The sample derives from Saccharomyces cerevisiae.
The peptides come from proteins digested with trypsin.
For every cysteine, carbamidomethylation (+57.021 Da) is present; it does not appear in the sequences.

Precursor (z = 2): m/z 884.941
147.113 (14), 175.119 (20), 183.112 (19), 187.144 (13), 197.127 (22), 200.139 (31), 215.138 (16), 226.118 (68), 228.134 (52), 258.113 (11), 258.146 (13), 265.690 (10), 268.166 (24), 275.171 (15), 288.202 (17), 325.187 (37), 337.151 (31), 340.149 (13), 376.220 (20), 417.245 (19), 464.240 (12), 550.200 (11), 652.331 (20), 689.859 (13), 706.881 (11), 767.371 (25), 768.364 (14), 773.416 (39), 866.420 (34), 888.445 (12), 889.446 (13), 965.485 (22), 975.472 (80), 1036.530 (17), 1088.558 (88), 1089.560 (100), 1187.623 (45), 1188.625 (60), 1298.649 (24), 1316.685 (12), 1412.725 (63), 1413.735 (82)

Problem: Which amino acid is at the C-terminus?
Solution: Lysine, K.

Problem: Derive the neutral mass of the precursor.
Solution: 1767.867 Da, obtained as 2 × (m/z − 1.00728).

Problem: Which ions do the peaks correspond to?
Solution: 866.420 -> y7; 767.371 -> y6; 268.166 -> b3-H2O; 965.485 -> y8; 197.127 -> b2-H2O; 652.331 -> y5; 376.220 -> y3; 1036.530 -> y9; 215.138 -> b2; 275.171 -> y2; 147.113 -> y1; 187.144 -> a2; 258.146 -> y2-NH3

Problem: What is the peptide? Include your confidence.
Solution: ITAADNFAVVDFETQK
Confidence: high, 99%
Could also be: none
Probable co-eluting peptide: INEPQVLSDNLEELR/2 at m/z 884.96, with 175.119 -> y1; 228.134 -> b2; 288.202 -> y2; 417.245 -> y3; 773.416 -> y6; 888.445 -> y7; 975.472 -> y8; 1088.558 -> y9; 1187.623 -> y10